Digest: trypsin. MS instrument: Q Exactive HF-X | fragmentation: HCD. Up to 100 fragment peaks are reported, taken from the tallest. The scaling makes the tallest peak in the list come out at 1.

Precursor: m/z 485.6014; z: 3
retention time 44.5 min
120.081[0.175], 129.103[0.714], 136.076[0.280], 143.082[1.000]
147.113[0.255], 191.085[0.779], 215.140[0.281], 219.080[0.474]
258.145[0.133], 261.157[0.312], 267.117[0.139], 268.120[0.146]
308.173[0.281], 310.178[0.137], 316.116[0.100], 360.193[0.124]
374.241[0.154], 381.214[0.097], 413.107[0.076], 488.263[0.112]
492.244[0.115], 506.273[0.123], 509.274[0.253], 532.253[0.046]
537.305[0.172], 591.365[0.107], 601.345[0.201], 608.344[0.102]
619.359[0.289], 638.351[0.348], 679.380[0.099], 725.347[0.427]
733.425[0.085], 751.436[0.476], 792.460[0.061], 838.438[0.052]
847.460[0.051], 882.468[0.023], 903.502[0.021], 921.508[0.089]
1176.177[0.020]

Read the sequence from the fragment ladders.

The precursor ion at m/z 485.6014 carries charge 3+, so its neutral mass is 1453.782 Da.

Here is the y series, read from the C-terminus and starting from water plus a proton (19.018):
y1 147.113: +128.095 = K
y2 310.178: +163.065 = Y
y3 381.214: +71.036 = A
y4 509.274: +128.060 = Q
y5 608.344: +99.070 = V
y6 679.380: +71.036 = A
y7 792.460: +113.080 = L/I
y8 921.508: +129.048 = E
From the last y ion up to MH+: 533.28 = a gap, left open

Partial sequence: (533.28 Da)ELAVQAYK. L is written for L/I.

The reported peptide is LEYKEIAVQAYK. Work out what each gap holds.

533.28: LEYK, 533.285 by calculation
The peptide's calculated mass is 1453.782 Da.

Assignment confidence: secure, 99%
What each peak is: y1-H2O 129.103, imm. Y 136.076, y1 147.113, a2 215.140, y2 310.178, y3 381.214, y4-NH3 492.244, y4 509.274, y5 608.344, y6 679.380, y7 792.460, b7 847.460, y8-H2O 903.502, y8 921.508
Probably co-isolated: SMLTYINK [z=2] - b2 219.080, y2 261.157, y3 374.241, y4 537.305, y5 638.351, y6 751.436